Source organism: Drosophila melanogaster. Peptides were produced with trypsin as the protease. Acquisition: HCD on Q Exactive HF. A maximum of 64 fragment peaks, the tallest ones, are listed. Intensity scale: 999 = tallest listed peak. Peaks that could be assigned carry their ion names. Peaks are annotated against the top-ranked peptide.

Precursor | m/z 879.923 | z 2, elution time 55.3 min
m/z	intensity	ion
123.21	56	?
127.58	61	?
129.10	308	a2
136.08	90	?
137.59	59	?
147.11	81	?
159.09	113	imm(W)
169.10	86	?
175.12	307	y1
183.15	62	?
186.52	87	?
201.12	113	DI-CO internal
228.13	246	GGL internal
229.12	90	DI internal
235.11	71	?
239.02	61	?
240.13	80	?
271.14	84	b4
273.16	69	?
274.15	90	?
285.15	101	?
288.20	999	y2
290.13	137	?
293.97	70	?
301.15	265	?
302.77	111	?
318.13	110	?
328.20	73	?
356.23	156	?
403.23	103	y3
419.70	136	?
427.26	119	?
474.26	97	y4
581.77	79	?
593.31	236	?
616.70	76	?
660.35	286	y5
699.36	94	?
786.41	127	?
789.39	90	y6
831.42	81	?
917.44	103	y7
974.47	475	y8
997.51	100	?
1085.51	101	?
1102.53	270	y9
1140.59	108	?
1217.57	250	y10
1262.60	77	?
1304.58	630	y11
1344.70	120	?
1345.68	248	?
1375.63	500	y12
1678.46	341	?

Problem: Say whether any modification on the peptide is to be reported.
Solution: No, nothing to report.

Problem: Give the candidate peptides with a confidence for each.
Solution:
1. GVGGLASDQGQEWADIR | 0.99

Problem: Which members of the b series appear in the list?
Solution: b4.